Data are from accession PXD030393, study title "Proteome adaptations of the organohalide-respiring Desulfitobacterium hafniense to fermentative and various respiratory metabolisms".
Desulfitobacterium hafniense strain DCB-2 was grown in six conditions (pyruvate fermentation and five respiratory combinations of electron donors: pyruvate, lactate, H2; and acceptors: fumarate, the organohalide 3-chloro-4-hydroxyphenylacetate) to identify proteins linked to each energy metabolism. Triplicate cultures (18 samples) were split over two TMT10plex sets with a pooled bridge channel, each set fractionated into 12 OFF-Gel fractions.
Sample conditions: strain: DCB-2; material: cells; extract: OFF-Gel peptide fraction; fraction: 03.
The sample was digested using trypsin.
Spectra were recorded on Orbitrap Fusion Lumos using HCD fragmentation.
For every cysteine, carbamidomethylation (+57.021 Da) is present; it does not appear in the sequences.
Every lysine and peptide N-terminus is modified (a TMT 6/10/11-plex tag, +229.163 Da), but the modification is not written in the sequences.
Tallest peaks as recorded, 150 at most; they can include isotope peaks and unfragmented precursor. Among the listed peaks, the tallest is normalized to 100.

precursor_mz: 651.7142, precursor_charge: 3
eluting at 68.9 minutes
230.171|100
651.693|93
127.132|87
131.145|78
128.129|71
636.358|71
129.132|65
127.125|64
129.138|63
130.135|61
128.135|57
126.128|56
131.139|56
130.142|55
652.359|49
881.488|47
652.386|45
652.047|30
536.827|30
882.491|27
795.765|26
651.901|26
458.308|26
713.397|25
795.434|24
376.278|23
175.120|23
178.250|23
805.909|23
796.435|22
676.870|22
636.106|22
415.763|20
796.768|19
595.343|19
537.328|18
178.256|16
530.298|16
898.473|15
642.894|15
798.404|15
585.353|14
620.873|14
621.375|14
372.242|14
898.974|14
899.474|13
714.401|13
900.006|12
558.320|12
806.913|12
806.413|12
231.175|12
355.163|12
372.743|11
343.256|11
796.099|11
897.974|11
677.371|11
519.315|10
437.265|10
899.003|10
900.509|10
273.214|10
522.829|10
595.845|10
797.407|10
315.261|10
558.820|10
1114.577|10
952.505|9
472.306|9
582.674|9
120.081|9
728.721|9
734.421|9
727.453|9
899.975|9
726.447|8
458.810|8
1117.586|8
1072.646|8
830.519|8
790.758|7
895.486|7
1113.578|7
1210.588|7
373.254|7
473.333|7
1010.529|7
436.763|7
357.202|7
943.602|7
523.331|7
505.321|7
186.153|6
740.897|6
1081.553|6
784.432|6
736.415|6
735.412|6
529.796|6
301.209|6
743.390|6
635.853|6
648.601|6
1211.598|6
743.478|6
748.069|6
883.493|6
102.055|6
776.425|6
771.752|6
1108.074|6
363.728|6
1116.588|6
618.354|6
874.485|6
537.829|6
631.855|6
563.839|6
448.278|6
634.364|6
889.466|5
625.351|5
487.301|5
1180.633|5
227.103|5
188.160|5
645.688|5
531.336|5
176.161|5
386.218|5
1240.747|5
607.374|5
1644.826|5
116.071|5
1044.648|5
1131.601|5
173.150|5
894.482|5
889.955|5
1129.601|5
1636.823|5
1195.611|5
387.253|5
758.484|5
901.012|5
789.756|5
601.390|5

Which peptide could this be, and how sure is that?
KGEGIEPAPEQLAR
Match probability: 0.99
Not ruled out: none close

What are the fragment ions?
imm E 102.055, reporter ion 126.128, reporter ion 127.125, reporter ion 127.132, reporter ion 128.129, reporter ion 128.135, reporter ion 129.132, reporter ion 129.138, reporter ion 130.135, reporter ion 130.142, reporter ion 131.139, reporter ion 131.145, y1 175.120, intact tag 230.171, intact tag iso1 231.175, PEQ internal 355.163, y6 2+ 357.202, b3 2+ 387.253, b4 2+ 415.763, b5 2+ 472.306, y4 487.301, b6 2+ 536.827, b6 2+ iso1 537.328, b6 2+ iso2 537.829, b7 2+ 585.353, b8 2+ 620.873, b8 2+ iso1 621.375, y6 713.397, y6 iso1 714.401, y7 784.432, b4 830.519, y8 881.488, y8 iso1 882.491, y8 iso2 883.493, b5 943.602, y9 1010.529, a6 1044.648, b6 1072.646, y11 1180.633, b8 1240.747